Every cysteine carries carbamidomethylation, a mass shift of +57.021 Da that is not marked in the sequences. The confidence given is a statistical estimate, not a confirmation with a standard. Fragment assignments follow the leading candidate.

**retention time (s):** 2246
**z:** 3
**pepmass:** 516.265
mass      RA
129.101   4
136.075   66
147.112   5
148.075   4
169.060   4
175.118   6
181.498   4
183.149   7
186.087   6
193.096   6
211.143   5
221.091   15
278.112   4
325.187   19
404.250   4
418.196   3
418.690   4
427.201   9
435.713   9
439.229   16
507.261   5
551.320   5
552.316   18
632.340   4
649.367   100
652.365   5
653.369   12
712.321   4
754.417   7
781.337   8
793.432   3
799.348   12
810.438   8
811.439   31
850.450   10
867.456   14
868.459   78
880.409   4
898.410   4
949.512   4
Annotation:
y1 +R	175.118
y3 +YT	439.229
y4 +L	552.316
y5 +P	649.367
y5^2	325.187
y8 +NSV	949.512
b2 +GQ	186.087
b6	712.321
b7 +S	799.348
b8 +V	898.410
y5-NH3	632.340
b2-NH3	169.060
b7-H2O	781.337
b8-H2O	880.409
internal-PL-CO	183.149
internal-PL	211.143
Imm-Y	136.075
Assignment: GQQFHNSVPLYTR
Match probability: 99%
Next best: none found
Modifications: none; Share of listed intensity explained: 53%; Observed mass: 1545.773 Da
Probably mixed in: YGGTTFGSIK/2 at m/z 515.76, with y1 147.112, b2 221.091, b3 278.112, y4 404.250, y5 551.320, y6 652.365, y8 810.438, y9 867.456

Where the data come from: Organism(s): Toxoplasma gondii ME49. The peptides come from proteins digested with trypsin. Instrument = Orbitrap Eclipse.